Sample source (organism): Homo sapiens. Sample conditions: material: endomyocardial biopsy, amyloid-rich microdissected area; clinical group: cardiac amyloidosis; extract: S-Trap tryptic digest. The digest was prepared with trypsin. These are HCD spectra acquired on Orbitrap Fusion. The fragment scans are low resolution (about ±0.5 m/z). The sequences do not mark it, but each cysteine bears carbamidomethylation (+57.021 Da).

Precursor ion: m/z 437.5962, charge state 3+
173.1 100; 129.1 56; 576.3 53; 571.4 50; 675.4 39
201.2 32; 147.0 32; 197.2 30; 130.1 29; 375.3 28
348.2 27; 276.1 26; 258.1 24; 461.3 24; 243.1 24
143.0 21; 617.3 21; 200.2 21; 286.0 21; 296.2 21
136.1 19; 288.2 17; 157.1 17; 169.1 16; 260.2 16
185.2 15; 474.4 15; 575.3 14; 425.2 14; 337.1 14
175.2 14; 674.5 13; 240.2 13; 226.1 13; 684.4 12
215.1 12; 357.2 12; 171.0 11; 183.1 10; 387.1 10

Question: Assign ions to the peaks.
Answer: [(147.0, "y1 +K"), (276.1, "y2 +E"), (375.3, "y3 +V"), (571.4, "y5 +PV"), (684.4, "y6 +L"), (143.0, "b2 +AA"), (129.1, "y1-H2O"), (258.1, "y2-H2O"), (357.2, "y3-H2O or a4")]

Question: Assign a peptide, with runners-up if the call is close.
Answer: AALENKLPVVEK
Reliability: almost certain, 99%

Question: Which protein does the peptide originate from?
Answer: Ankyrin repeat domain-containing protein 1 (ANKRD1, Q15327), residues 127 to 138.